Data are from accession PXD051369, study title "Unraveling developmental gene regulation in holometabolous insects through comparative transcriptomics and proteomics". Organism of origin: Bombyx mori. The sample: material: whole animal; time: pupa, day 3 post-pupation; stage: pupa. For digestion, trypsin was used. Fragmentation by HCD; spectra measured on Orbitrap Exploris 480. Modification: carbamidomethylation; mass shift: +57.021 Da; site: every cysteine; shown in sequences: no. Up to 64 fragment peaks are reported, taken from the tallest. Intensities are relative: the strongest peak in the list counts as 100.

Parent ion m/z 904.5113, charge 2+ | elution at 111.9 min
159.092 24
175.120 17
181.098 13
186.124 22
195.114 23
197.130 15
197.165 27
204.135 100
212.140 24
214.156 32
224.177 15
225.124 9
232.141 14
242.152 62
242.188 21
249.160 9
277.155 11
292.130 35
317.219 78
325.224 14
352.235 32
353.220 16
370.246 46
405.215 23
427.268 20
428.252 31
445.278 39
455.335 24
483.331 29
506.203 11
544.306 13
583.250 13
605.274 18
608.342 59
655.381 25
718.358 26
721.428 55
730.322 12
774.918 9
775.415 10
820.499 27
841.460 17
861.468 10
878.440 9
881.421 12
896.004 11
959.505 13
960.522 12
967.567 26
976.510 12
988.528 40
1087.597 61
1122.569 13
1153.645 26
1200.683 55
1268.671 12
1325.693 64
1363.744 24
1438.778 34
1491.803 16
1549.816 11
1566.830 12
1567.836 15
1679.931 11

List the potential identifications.
1. KLQIGDWFVLYQLGK - 0.99

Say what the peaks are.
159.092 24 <immonium W>
175.120 17 <?>
181.098 13 <?>
186.124 22 <y2-H2O>
195.114 23 <?>
197.130 15 <?>
197.165 27 <?>
204.135 100 <y2>
212.140 24 <?>
214.156 32 <internal LQ-CO>
224.177 15 <b2-H2O>
225.124 9 <?>
232.141 14 <?>
242.152 62 <internal LQ>
242.188 21 <b2>
249.160 9 <internal LY-CO>
277.155 11 <internal LY>
292.130 35 <internal YQ>
317.219 78 <y3>
325.224 14 <?>
352.235 32 <b3-H2O>
353.220 16 <b3-NH3>
370.246 46 <b3>
405.215 23 <internal LYQ>
427.268 20 <y4-H2O>
428.252 31 <y4-NH3>
445.278 39 <y4>
455.335 24 <a4>
483.331 29 <b4>
506.203 11 <internal GDWF>
544.306 13 <b9(2+)>
583.250 13 <?>
605.274 18 <?>
608.342 59 <y5>
655.381 25 <b6>
718.358 26 <?>
721.428 55 <y6>
730.322 12 <?>
774.918 9 <y13-H2O(2+)>
775.415 10 <y13-NH3(2+)>
820.499 27 <y7>
841.460 17 <b7>
861.468 10 <?>
878.440 9 <?>
881.421 12 <?>
896.004 11 <precursor-NH3(2+)>
959.505 13 <?>
960.522 12 <?>
967.567 26 <y8>
976.510 12 <?>
988.528 40 <b8>
1087.597 61 <b9>
1122.569 13 <?>
1153.645 26 <y9>
1200.683 55 <b10>
1268.671 12 <y10>
1325.693 64 <y11>
1363.744 24 <b11>
1438.778 34 <y12>
1491.803 16 <b12>
1549.816 11 <y13-NH3>
1566.830 12 <y13>
1567.836 15 <y13 M+1>
1679.931 11 <y14>